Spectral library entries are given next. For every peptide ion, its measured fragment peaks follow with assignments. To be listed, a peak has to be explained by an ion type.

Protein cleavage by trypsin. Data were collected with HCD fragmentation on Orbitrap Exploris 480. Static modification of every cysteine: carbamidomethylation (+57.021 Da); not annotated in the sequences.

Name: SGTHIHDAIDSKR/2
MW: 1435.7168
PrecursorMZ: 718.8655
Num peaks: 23
110.071 186 immonium H
175.118 309 y1
251.149 79 internal HI
355.171 118 a4
365.156 110 b4-H2O
383.166 448 b4
390.247 275 y3
468.256 228 a5
496.251 374 b5
505.271 64 y4
596.316 225 y10^2+
605.315 76 a6
633.310 116 b6
646.839 103 y11^2+
689.399 240 y6
709.860 420 prec-H2O^2+
710.354 600 prec-NH3^2+
748.339 162 b7
804.428 324 y7
941.477 999 y8
1047.483 170 b10
1054.565 309 y9
1262.622 60 b12
ID confidence: 0.99

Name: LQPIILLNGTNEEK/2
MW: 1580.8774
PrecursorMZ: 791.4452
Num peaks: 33
101.071 139 immonium Q
129.102 26 y1-H2O
147.112 42 y1
183.149 343 internal PI-CO
211.144 401 internal PI
214.155 55 a2
216.097 48 internal TN
225.123 175 b2-NH3
227.175 32 internal II
242.149 552 b2
273.119 41 internal NGT
285.155 37 internal LNG
324.227 283 internal PII
339.202 41 b3
435.260 28 b4-NH3
437.311 177 internal PIIL
452.288 46 b4
519.240 36 y4
550.395 65 internal PIILL
620.289 32 y5
670.874 481 y12^2+
677.310 147 y6
725.898 36 y13-H2O^2+
887.412 30 y8-NH3
904.435 386 y8
1000.495 31 y9-NH3
1017.519 473 y9
1112.593 529 y10-H2O
1130.605 475 y10
1243.688 77 y11
1322.736 35 y12-H2O
1323.712 68 y12-NH3
1340.741 999 y12
ID confidence: 0.99

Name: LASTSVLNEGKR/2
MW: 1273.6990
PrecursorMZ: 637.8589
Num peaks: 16
102.055 334 immonium E
157.133 605 a2
175.119 619 y1
185.128 713 b2
254.149 558 b3-H2O
272.159 179 b3
502.280 235 y9^2+
545.795 928 y10^2+
581.314 530 y11^2+
603.320 509 y5
716.407 990 y6
815.473 512 y7
902.505 882 y8
1003.551 436 y9
1090.583 999 y10
1161.616 213 y11
ID confidence: 0.99

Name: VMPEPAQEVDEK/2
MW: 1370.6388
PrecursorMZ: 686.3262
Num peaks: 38
104.053 25 immonium M
129.102 65 y1-H2O
130.086 19 y1-NH3
147.113 51 y1
169.097 18 internal PA
199.107 318 internal PE-CO
203.121 402 a2
215.103 18 internal VD
227.102 527 internal PE
231.116 111 b2
258.144 43 y2-H2O
276.155 91 y2
297.156 24 internal PAQ
358.141 21 internal MPE
391.181 27 y3
395.192 14 internal PEPA
426.199 28 internal EPAQ
458.224 386 y8^2+
490.248 29 y4
522.746 12 y9^2+
523.250 13 internal PEPAQ
525.265 24 internal PAQEV
562.270 28 y10-H2O^2+
562.762 14 y10-NH3^2+
571.271 545 y10^2+
619.292 39 y5
636.790 69 y11^2+
640.292 71 internal PAQEVD
652.293 19 internal PEPAQE
730.325 13 y6-NH3
747.349 45 y6
818.388 43 y7
897.428 17 y8-H2O
898.411 15 y8-NH3
915.440 999 y8
1026.479 21 y9-H2O
1044.478 59 y9
1141.536 478 y10
ID confidence: 0.99